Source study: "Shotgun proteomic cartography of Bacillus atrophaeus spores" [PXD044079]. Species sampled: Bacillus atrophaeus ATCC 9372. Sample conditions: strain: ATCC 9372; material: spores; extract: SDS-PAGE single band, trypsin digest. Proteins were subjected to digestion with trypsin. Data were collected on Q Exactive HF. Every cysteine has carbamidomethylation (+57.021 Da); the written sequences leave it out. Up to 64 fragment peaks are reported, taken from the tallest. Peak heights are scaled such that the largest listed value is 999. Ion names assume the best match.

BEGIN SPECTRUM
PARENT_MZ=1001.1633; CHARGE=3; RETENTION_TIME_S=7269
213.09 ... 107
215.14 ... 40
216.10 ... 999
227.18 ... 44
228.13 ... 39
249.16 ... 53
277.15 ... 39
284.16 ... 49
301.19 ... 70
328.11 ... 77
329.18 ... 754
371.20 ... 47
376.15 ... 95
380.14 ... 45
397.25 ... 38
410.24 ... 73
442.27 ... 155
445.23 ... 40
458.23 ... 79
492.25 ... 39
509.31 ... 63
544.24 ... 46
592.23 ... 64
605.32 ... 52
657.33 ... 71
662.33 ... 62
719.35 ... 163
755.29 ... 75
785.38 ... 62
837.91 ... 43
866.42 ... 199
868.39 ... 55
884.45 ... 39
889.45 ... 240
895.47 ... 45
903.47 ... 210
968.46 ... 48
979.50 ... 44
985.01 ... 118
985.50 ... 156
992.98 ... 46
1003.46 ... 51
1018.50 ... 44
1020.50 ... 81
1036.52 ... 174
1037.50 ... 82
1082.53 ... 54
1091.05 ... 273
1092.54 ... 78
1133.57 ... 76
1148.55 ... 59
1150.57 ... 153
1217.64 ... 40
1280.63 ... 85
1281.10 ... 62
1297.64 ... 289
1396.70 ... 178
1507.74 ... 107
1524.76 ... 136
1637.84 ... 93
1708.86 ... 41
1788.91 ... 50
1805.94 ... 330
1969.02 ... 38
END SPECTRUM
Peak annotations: 371.20 is y3, 458.23 is y4, 662.33 is y6, 719.35 is y7, 866.42 is y8, 979.50 is y9, 1036.52 is y10, 1150.57 is y11, 1297.64 is y12, 1396.70 is y13, 1524.76 is y14, 1637.84 is y15, 1708.86 is y16, 1805.94 is y17, 903.47 is y17²⁺, 1969.02 is y18, 985.01 is y18²⁺, 1091.05 is y20²⁺, 1148.55 is y21²⁺, 1280.63 is y23²⁺, 216.10 is b2, 329.18 is b3, 442.27 is b4, 605.32 is b5, 1018.50 is y10-H2O, 1507.74 is y14-NH3, 1788.91 is y17-NH3, 1082.53 is y20-NH3²⁺, 301.19 is a3, 213.09 is DP internal, 227.18 is II internal, 228.13 is NI internal, 249.16 is IY-CO internal, 277.15 is IY internal, 328.11 is DPD internal, 376.15 is PDY internal, 380.14 is YTD internal, 410.24 is PALQ internal, 509.31 is PALQV internal, 544.24 is PDYPA internal, 657.33 is PDYPAL internal
Interpretation: TNIIYTDPDYPALQVFNGLFGGFSHSK (confidence 99%)
Mods: none; Theoretical neutral mass: 3000.4658 Da; Share of listed intensity explained: 79%; Cleavages seen: 21 of 26; Organism: Bacillus atrophaeus; Residues the ladder does not order: T1-N2, P8-D9, G22-F23, H25-K27